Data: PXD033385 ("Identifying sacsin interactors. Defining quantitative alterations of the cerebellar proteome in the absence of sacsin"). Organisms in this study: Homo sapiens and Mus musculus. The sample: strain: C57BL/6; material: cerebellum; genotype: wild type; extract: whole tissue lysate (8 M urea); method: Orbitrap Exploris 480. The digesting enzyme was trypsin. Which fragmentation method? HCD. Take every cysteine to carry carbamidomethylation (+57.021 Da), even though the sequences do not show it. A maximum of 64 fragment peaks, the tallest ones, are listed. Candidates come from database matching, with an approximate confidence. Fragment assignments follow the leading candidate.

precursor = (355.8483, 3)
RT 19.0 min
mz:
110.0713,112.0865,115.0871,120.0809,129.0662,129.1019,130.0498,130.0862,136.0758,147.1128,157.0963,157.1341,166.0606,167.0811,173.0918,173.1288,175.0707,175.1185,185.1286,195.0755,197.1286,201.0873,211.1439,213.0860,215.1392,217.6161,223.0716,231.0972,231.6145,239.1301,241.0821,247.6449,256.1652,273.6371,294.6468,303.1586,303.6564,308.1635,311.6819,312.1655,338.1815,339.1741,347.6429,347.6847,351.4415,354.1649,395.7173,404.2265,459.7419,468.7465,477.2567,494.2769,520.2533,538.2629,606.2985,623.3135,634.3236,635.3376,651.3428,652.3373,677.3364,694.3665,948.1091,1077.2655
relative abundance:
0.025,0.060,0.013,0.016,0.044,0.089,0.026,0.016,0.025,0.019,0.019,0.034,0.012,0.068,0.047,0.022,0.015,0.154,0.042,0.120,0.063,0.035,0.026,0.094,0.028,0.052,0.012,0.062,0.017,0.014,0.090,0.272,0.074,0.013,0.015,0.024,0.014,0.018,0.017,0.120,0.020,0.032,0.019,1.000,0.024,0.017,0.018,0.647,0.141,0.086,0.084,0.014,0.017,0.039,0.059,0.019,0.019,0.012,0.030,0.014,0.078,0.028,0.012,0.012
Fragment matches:
R-NH3 immonium	112.0865
Y immonium	136.0758
internal IA-CO	157.1341
internal AE-CO	173.0918
y1	175.1185
internal IA	185.1286
internal AE	201.0873
a2	231.0972
y3-NH3^2	239.1301
b2-H2O	241.0821
y3^2	247.6449
y4-H2O^2	303.1586
y4-NH3^2	303.6564
y4^2	312.1655
y5-NH3^2	339.1741
y5^2	347.6847
b3-H2O	354.1649
y6-NH3^2	395.7173
y6^2	404.2265
y7-H2O^2	459.7419
y7^2	468.7465
y3-NH3	477.2567
y3	494.2769
internal AEYR	520.2533
y4-NH3	606.2985
y5-NH3	677.3364
y5	694.3665
Candidates, best first:
1. EEIAEYRR: 99%
Chemical formula: C45H72N14O16 | Theoretical neutral mass: 1064.5251 Da | Precursor error: -1.9 ppm | Bond coverage: 6 of 7 | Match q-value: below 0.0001 | Observed mass: 1064.523 Da | Residues whose order the peaks leave open: Y6-R7